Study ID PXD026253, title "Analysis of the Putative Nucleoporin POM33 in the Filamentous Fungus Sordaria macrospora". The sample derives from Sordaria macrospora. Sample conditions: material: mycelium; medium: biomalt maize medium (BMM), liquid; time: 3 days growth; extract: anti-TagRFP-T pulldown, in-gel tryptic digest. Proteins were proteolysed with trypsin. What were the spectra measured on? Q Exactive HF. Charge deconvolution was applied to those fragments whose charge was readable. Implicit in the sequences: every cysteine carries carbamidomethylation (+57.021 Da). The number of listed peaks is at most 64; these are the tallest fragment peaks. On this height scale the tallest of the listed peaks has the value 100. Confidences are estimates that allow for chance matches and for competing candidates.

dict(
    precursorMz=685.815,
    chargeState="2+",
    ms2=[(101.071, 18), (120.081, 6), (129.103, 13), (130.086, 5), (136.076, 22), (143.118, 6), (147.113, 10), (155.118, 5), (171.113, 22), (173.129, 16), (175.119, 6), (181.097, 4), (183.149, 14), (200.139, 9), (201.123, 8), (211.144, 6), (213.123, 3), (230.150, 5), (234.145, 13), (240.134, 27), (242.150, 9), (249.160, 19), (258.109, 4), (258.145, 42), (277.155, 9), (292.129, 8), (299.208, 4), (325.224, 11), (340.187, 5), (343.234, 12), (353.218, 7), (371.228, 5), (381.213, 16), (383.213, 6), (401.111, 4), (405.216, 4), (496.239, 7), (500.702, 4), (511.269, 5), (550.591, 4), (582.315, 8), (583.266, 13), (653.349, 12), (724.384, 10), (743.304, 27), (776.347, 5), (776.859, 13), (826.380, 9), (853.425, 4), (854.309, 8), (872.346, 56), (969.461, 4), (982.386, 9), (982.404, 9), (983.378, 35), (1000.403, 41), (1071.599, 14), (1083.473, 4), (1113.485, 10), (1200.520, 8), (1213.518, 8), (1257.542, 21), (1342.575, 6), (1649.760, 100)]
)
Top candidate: LGSLQECSDFSK [99%]
Chemical formula: C57H91N15O22S | Calculated monoisotopic mass: 1369.6184 Da | Bond coverage: 11 of 11 | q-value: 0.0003 | Protein match: DUF1295-domain-containing protein (SMACR_00167, A0A8S8ZFG2) | Position in protein: 12-23 | Taxon: Sordaria macrospora | Observed mass: 1369.615 Da | Order taken from the database: none
Annotation:
| m/z | ion |
|---|---|
| 872.346 | y7 |
| 258.145 | b3 |
| 1000.403 | y8 |
| 983.378 | y8-NH3 |
| 240.134 | b3-H2O |
| 743.304 | y6 |
| 171.113 | b2 |
| 1257.542 | y11 |
| 101.071 | imm(Q) |
| 173.129 | int(SL-CO) |
| 381.213 | y3 |
| 234.145 | y2 |
| 583.266 | y5 |
| 129.103 | y1-H2O |
| 343.234 | a4 |
| 1113.485 | y9 |
| 147.113 | y1 |
| 242.150 | int(LQ) |
| 982.386 | y8-H2O |
| 1200.520 | y10 |
| 201.123 | int(SL) |
| 496.239 | y4 |
| 353.218 | b4-H2O |
| 143.118 | a2 |
| 120.081 | imm(F) |
| 130.086 | y1-NH3 |
| 230.150 | a3 |
| 371.228 | b4 |
| 258.109 | int(QE) |
| 500.702 | y8 2+ |